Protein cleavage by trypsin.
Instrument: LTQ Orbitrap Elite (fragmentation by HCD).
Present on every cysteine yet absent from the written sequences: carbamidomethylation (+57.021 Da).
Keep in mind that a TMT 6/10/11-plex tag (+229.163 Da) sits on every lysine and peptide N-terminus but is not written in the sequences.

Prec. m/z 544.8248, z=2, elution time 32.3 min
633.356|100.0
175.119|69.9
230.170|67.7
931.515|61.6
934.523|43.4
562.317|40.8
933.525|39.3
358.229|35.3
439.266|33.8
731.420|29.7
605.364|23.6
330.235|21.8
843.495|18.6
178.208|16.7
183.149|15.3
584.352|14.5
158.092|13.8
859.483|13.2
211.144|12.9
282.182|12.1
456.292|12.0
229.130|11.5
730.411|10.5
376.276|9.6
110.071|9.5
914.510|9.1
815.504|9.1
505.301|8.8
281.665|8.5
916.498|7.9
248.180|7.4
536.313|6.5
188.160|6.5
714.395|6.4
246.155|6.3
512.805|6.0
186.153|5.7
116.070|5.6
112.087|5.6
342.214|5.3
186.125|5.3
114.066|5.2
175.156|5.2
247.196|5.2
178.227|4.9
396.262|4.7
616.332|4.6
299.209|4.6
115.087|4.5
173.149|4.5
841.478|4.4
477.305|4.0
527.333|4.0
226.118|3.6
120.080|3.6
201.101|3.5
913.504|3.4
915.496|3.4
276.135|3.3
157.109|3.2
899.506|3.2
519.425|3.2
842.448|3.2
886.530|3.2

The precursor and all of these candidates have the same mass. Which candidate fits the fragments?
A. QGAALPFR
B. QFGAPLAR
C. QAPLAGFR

Option B, QFGAPLAR.

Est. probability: 99%
Fragment ions: 112.087 [imm(R-NH3)] | 120.080 [imm(F)] | 157.109 [y1-H2O] | 158.092 [y1-NH3] | 175.119 [y1] | 183.149 [PL-CO internal] | 211.144 [PL internal] | 226.118 [GAP internal] | 229.130 [y2-NH3] | 230.170 [intact tag] | 246.155 [y2] | 276.135 [FGA internal] | 282.182 [APL internal] | 330.235 [a1] | 342.214 [y3-NH3] | 358.229 [b1] | 439.266 [y4-NH3] | 456.292 [y4] | 477.305 [a2] | 505.301 [b2] | 527.333 [y5] | 536.313 [p-NH3++] | 562.317 [b3] | 584.352 [y6] | 605.364 [a4] | 616.332 [b4-NH3] | 633.356 [b4] | 714.395 [y7-NH3] | 730.411 [b5] | 731.420 [y7] | 843.495 [b6]